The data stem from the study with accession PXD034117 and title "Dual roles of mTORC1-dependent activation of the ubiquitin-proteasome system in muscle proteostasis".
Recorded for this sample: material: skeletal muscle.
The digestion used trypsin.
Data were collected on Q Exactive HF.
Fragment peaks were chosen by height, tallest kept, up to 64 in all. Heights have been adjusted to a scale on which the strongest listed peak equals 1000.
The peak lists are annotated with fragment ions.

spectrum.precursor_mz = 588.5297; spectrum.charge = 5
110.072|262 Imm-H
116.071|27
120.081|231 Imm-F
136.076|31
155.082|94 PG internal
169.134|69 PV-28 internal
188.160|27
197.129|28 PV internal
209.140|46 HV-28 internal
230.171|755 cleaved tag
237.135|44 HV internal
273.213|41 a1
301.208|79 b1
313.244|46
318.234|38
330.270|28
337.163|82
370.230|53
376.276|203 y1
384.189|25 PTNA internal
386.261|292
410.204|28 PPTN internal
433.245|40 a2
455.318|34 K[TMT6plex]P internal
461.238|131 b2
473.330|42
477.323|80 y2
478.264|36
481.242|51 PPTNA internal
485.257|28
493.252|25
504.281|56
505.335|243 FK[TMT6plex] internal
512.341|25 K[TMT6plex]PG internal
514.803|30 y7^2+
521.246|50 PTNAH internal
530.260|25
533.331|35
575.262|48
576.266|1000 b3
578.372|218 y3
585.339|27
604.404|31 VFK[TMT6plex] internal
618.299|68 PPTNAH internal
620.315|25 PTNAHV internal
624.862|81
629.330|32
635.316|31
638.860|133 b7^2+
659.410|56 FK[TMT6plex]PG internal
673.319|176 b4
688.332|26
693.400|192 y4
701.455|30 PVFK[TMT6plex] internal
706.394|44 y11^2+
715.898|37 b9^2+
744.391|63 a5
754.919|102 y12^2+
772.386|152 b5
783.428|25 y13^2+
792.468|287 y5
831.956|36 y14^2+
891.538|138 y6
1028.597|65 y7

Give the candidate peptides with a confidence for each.
1) [TMT6plex]-AC[Carbamidomethyl]DPVFK[TMT6plex]PGPPTNAHVVDTTK[TMT6plex] (0.99)

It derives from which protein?
Titin (Ttn, A2ASS6), residues 25702 to 25722.